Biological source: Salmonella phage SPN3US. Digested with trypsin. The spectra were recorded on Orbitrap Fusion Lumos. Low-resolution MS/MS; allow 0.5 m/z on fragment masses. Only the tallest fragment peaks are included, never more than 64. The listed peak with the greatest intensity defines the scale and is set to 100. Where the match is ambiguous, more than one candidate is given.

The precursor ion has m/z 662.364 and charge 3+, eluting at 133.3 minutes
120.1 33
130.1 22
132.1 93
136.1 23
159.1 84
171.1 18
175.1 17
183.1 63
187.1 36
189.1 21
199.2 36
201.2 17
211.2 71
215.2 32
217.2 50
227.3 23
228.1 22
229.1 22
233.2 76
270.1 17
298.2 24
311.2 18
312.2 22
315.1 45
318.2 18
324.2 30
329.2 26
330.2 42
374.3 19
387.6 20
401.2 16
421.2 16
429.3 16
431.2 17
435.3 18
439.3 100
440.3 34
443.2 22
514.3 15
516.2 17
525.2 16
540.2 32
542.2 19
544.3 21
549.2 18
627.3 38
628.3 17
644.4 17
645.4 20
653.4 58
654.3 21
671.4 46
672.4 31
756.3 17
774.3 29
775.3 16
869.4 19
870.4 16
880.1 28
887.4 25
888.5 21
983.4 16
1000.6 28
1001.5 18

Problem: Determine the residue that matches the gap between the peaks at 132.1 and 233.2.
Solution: The separation is 101.1, consistent with threonine (T) at residue mass 101.0.

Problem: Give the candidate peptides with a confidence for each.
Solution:
#1 GGLTQGLM(ox)LLWQPLIDTL: almost certain

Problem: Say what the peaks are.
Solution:
y1	132.1
imm(W)	159.1
y2	233.2
b4-H2O	311.2
b4	329.2
b9-H2O++	435.3
b5-H2O	439.3
b5-H2O M+1	440.3
b6	514.3
b7	627.3
b7 M+1	628.3
y6	671.4
b8	774.3
b8 M+1	775.3
b9-H2O	869.4
b9	887.4
b10	1000.6
b10 M+1	1001.5